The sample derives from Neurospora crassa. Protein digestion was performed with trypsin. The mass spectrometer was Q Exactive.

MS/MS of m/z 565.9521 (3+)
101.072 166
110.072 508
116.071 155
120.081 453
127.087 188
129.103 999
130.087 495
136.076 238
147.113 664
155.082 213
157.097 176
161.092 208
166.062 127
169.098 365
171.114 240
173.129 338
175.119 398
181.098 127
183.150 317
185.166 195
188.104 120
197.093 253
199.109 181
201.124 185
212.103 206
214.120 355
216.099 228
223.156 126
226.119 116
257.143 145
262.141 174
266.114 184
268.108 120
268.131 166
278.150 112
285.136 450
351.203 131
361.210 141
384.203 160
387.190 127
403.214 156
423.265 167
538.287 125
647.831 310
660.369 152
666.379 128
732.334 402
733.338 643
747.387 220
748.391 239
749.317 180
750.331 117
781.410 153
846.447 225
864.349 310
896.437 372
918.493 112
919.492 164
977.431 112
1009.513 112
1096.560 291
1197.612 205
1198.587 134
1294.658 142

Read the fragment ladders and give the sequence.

For the precursor at m/z 565.9521 in charge state 3+, the neutral mass is 1694.834 Da.

The y-ion series, read from the C-terminus, with a start of 19.018 (water plus a proton):
y1 147.113: +128.095 = K
y3 423.265: +276.152 = a gap, perhaps L/I + Y
y4 538.287: +115.022 = D
y5 666.379: +128.092 = K
y6 781.410: +115.031 = D
y7 896.437: +115.027 = D
y8 1009.513: +113.076 = L/I
y9 1096.560: +87.047 = S
y10 1197.612: +101.052 = T
y11 1294.658: +97.046 = P
Interval from the last y ion to the full peptide (MH+): 401.18 = a gap of unknown composition

So far the sequence reads [401.18]PTSLDDKD[276.152]K, with masses in place of the unread parts. Leu and Ile weigh the same, so both are written L.

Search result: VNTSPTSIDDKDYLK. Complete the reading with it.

401.18 Da is VNTS, whose residues add up to 401.191.
276.152 Da is YL, whose residues add up to 276.147.
The whole peptide comes to 1694.836 Da, against 1694.834 measured.

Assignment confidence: 0.99
Fragment assignments: 129.103 [y1-H2O], 130.087 [y1-NH3], 136.076 [imm Y], 147.113 [y1], 197.093 [b2-NH3], 214.120 [b2], 387.190 [TSPT internal], 423.265 [y3], 538.287 [y4], 647.831 [y11^2+], 666.379 [y5], 781.410 [y6], 896.437 [y7], 1009.513 [y8], 1096.560 [y9], 1197.612 [y10], 1294.658 [y11]